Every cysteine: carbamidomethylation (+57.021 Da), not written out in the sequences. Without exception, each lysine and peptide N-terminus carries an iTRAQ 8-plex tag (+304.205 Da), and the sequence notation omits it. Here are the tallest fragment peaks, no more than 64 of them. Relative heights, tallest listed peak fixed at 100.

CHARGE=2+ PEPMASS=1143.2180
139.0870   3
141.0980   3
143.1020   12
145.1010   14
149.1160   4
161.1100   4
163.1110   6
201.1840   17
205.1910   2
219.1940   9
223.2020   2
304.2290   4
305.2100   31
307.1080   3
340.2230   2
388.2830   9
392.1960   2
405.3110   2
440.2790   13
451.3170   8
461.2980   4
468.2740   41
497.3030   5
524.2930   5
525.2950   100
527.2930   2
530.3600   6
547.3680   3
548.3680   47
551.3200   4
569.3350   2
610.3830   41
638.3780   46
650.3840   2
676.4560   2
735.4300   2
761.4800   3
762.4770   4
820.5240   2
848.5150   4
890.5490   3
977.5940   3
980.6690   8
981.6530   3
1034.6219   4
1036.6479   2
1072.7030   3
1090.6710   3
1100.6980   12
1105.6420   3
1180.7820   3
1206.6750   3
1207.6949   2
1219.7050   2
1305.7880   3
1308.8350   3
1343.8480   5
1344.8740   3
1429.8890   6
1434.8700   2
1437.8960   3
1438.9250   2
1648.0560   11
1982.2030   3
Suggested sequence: unidentified
Observed mass: 2284.421 Da

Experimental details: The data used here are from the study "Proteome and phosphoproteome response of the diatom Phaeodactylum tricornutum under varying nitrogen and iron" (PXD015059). The material is from Phaeodactylum tricornutum. Recorded for this sample: material: cells. Digestion enzyme: trypsin. The instrument in this experiment was LTQ Orbitrap Velos.